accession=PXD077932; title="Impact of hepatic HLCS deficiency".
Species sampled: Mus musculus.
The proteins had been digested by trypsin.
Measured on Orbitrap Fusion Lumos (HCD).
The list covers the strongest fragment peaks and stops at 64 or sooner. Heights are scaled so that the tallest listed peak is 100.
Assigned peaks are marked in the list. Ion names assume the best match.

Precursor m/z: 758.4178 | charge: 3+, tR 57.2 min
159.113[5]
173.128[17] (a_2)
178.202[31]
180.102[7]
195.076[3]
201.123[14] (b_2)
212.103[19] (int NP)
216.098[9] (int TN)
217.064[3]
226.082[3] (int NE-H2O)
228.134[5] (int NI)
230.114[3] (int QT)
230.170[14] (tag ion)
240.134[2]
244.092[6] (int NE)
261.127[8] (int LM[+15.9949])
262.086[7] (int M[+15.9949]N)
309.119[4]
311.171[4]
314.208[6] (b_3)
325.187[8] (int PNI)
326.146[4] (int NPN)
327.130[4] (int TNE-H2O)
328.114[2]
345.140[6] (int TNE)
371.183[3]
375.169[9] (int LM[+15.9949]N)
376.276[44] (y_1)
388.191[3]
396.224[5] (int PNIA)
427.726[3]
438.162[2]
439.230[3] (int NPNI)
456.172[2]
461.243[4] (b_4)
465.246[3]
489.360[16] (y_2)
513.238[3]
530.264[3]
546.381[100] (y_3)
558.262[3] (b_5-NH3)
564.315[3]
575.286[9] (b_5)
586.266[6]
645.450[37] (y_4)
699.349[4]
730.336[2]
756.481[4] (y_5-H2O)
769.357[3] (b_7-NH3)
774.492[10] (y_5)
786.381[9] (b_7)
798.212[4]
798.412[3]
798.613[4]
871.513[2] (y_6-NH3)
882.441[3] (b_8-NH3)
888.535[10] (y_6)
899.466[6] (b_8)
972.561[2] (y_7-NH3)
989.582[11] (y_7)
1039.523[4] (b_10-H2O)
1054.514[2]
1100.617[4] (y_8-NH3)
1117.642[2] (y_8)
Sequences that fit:
1. TVLM[+15.9949]NPNIASVQTNEVGLK[+229.1629], 99%
Mods: oxidation on M4 and a TMT 6/10/11-plex tag on K19
Molecular formula: C95[13C]4H170N25[15N]O32S
Monoisotopic mass: 2272.2300 Da
Matched intensity: 80%
Backbone bonds with an ion: 14 of 18
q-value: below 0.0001
From protein: Carbamoyl-phosphate synthase [ammonia], mitochondrial (Cps1, Q8C196)
Residues the ladder does not order: T1-V2, P6-N7, A9-V11